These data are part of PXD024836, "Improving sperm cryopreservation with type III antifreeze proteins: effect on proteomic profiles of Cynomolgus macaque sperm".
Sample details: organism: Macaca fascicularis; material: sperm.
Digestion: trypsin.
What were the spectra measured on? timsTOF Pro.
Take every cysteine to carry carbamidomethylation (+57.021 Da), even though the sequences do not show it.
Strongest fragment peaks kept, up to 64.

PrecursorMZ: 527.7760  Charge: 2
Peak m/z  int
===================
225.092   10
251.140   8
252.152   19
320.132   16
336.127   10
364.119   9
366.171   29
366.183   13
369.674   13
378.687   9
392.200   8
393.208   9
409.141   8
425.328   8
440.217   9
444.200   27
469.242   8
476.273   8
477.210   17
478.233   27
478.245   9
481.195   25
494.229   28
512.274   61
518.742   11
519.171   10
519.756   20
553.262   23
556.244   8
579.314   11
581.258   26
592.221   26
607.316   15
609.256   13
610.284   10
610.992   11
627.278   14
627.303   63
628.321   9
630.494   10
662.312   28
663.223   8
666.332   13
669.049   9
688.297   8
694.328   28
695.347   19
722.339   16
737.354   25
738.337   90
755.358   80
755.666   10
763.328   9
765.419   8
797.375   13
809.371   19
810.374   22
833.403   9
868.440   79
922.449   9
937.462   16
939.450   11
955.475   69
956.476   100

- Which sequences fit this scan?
  VSLQDHLDK
How sure: 99%

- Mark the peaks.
  y4 at 512.274, y5 at 627.303, y6 at 755.358, y7 at 868.440, y8 at 955.475, y8++ at 478.245, y6-H2O at 737.354, y6-NH3 at 738.337, y6-NH3++ at 369.674, y8-H2O at 937.462, b6-H2O at 662.312, int DHL at 366.171, int SLQD at 444.200, int DHLD at 481.195, int LQDH at 494.229

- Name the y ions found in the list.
  y4, y5, y6, y7 and y8.